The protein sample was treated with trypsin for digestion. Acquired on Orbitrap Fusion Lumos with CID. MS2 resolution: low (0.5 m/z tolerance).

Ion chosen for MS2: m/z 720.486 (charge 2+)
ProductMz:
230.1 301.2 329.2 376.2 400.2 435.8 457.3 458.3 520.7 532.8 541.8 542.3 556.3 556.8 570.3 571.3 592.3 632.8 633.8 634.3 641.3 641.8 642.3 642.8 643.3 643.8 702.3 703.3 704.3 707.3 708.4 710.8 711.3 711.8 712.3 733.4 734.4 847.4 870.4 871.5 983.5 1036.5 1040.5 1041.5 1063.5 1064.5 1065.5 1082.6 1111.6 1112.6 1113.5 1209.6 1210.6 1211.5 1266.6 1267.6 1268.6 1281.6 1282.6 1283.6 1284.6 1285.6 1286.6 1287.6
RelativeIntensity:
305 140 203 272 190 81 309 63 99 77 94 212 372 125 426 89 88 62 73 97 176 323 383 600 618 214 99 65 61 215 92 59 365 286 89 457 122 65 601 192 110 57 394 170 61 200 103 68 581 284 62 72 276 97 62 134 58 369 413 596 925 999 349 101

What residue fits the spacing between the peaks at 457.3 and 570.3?
Delta = 113.0; match: leucine or isoleucine (L/I) (residue mass 113.1).

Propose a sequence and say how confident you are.
(tmt)-VAGIHK(tmt)K(tmt)
Confidence in the match: 0.99
Close rivals: none found

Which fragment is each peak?
376.2 y1 | 733.4 y2 | 870.4 y3 | 983.5 y4 | 1040.5 y5 | 520.7 y5²⁺ | 1111.6 y6 | 556.3 y6²⁺ | 329.2 b1 | 400.2 b2 | 457.3 b3 | 570.3 b4 | 707.3 b5 | 1064.5 b6 | 532.8 b6²⁺ | 301.2 a1 | 542.3 a4 | 1036.5 a6 | 711.3 precursor-H2O²⁺ | 458.3 b3 isotope | 571.3 b4 isotope | 708.4 b5 isotope | 734.4 y2 isotope | 871.5 y3 isotope | 1041.5 y5 isotope | 1065.5 b6 isotope | 1112.6 y6 isotope

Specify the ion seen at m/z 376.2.
mz=376.2; ion=y1; description=the last residue (K), charge 1+

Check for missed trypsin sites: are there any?
The sequence shows 1: after K6.

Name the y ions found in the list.
y1, y2, y3, y4, y5 and y6.

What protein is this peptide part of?
Large ribosomal subunit protein eL13 (RPL13, P26373, Homo sapiens), residues 83 to 89; number of other genes with the same peptide: 3.